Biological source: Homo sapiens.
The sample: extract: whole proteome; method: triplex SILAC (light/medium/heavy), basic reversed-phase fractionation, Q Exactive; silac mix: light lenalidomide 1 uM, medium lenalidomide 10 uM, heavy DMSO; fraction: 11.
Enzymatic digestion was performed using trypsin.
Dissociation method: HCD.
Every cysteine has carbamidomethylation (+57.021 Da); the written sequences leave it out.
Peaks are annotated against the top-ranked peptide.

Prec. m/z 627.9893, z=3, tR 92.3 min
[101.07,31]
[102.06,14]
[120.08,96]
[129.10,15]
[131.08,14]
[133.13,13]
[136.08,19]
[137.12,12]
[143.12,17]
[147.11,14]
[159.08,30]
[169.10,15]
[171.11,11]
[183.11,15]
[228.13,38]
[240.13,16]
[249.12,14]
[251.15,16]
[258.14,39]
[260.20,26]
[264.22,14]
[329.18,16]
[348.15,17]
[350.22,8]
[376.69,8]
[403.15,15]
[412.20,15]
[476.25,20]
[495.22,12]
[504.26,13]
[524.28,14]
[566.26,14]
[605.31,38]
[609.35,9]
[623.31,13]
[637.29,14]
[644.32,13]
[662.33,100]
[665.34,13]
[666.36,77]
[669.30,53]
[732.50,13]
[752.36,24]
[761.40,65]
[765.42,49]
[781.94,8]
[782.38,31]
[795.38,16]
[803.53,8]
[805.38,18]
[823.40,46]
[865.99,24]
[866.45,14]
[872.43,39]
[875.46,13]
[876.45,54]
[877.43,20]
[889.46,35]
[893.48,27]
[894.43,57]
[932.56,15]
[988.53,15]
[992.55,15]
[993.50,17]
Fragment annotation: 147.11 y1, 260.20 y2, 504.26 y4, 605.31 y5, 662.33 y6, 761.40 y7, 889.46 y8, 988.53 y9, 159.08 b2, 258.14 b3, 329.18 b4, 476.25 b5, 623.31 b6, 752.36 b7, 823.40 b8, 894.43 b9, 993.50 b10, 129.10 y1-18, 644.32 y6-18, 872.43 y8-17, 240.13 b3-18, 805.38 b8-18, 131.08 a2, 143.12 internal-VA-28, 171.11 internal-VA, 228.13 internal-VQ, 348.15 internal-FEA, 403.15 internal-GTED, 495.22 internal-AFFE, 101.07 Imm-Q, 102.06 Imm-E, 120.08 Imm-F
Top hit: TGVAFFEAAVQVGTEDLK (near certain)
Theoretical neutral mass: 1880.9520 Da | Precursor mass error: -3.1 ppm | Share of listed intensity explained: 59% | Backbone bonds with an ion: 15 of 17 | Taxon: Homo sapiens | Order not shown by the fragments: T1-G2, E15-D16